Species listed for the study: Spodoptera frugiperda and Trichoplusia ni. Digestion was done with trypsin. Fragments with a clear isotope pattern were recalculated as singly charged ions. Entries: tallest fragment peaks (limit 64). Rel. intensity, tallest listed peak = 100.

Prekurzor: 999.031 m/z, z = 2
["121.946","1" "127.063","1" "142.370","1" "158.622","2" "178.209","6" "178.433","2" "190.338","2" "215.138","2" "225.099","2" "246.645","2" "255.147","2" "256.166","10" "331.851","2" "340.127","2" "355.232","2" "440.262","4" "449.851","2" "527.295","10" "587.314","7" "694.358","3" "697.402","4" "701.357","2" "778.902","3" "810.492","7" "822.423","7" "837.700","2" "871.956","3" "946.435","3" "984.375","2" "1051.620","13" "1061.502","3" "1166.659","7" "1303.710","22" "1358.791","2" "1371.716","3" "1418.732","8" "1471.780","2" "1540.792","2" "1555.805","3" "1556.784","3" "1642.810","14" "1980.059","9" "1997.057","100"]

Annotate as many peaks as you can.
440.26 y4; 527.30 y5; 697.40 y7; 810.49 y8; 1051.62 y10; 1166.66 y11; 1303.71 y12; 1418.73 y13; 1555.81 y14; 1642.81 y15; 256.17 b3; 355.23 b4; 694.36 b7; 946.44 b9; 1371.72 b13; 255.15 y2-NH3; 701.36 y13-NH3++; 1540.79 b15-NH3; 1997.06 prec; 225.10 int SH; 340.13 int SHD

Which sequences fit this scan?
{"AALVSHDHDQLLAVSPAPR": "near certain"}